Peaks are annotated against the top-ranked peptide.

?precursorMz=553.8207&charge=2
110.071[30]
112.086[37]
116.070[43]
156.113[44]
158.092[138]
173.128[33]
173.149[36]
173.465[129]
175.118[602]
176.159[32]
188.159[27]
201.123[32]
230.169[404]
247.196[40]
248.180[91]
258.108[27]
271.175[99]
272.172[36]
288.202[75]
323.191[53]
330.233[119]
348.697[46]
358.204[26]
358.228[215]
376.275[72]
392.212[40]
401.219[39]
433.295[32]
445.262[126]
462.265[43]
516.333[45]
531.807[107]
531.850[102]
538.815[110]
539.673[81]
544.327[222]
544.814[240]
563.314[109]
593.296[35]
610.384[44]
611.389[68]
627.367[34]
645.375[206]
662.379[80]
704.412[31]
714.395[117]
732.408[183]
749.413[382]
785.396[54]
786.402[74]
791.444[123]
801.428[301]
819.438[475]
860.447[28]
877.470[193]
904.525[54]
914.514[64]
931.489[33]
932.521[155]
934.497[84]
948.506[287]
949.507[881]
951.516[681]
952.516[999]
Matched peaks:
Imm-R-NH3 112.09
y1-NH3+ 158.09
internal-VT-CO 173.13
y1+ 175.12
internal-VT 201.12
whole tag 230.17
y2-NH3+ 271.18
y2+ 288.20
a1+ 330.23
y3-NH3+ 358.20
b1+ 358.23
b2+ 445.26
y4+ 462.27
a3+ 516.33
b3+ 544.33
precursor-H2O++ 544.81
y5+ 563.31
b4-H2O+ 627.37
b4+ 645.38
y6+ 662.38
a5+ 704.41
b5-H2O+ 714.40
b5+ 732.41
y7+ 749.41
a6+ 791.44
b6-H2O+ 801.43
b6+ 819.44
a7+ 904.53
b7-H2O+ 914.51
b7+ 932.52
Putative peptide: (+229.16)-QSVTSSLR (confident, 99%)
Formula: C43[13C]4H84N13[15N]O16
Error: -2.3 ppm
Intensity explained: 51%
Bond coverage: 7 of 7
Source protein: LsmAD domain-containing protein (CTHT_0015730, G0S224)
Location: 79-86
Species: Chaetomium thermophilum
Measured neutral mass: 1105.627 Da
Residues the ladder does not order: none

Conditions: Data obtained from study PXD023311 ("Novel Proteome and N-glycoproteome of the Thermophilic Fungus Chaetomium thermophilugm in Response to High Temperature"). Organism of origin: Thermochaetoides thermophila. Experimental condition: strain: CGMCC 3.17990; material: mycelium; medium: CCM medium; time: 3 days growth; temperature: 30, 50 and 55 °C mixed in one TMT set; fraction: 14. Enzymatic digestion was performed using trypsin. Fragmentation was carried out by HCD, with Q Exactive Plus as the instrument.